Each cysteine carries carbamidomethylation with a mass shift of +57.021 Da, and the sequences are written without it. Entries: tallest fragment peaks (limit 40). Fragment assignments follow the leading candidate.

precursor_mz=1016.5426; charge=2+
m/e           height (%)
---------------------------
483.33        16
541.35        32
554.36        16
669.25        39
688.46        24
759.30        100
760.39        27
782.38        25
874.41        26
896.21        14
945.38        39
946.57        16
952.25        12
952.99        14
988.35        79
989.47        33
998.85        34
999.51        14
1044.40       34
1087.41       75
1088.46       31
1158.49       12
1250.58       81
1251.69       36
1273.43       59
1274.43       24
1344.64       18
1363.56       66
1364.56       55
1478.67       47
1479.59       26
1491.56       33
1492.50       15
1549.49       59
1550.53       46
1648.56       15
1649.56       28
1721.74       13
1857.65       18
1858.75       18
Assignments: 541.35 y5, 688.46 y6 +F, 759.30 y7 +A, 874.41 y8 +D, 988.35 y9 +N, 1087.41 y10 +V, 1250.58 y11 +Y, 1363.56 y12 +L, 1478.67 y13 +D, 1549.49 y14 +A, 1648.56 y15 +V, 896.21 y17++ +AA, 952.25 y18++ +L, 483.33 b5, 554.36 b6 +A, 669.25 b7 +D, 782.38 b8 +L, 945.38 b9 +Y, 1044.40 b10 +V, 1158.49 b11 +N, 1273.43 b12 +D, 1344.64 b13 +A, 1491.56 b14 +F, 1649.56 b16 +GT, 1857.65 b18 +AH, 760.39 y7 isotope, 946.57 b9 isotope, 989.47 y9 isotope, 1088.46 y10 isotope, 1251.69 y11 isotope, 1274.43 b12 isotope, 1364.56 y12 isotope, 1479.59 y13 isotope, 1492.50 b14 isotope, 1550.53 y14 isotope, 1858.75 b18 isotope
Sequence: KLAAVADLYVNDAFGTAHR [99%]
PTMs: none
Theoretical neutral mass: 2031.0538 Da
Precursor error: +8.3 ppm
Bonds covered: 15 of 18
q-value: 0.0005

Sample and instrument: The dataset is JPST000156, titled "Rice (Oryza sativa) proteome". This sample is of Oryza sativa origin. Conditions of this sample: material: undifferentiated cultured cells; extract: tryptic digest; fraction: IEF fraction 5. Peptides were generated by digestion with trypsin. Which instrument? LTQ Orbitrap. The fragment scans are low resolution (about ±0.5 m/z).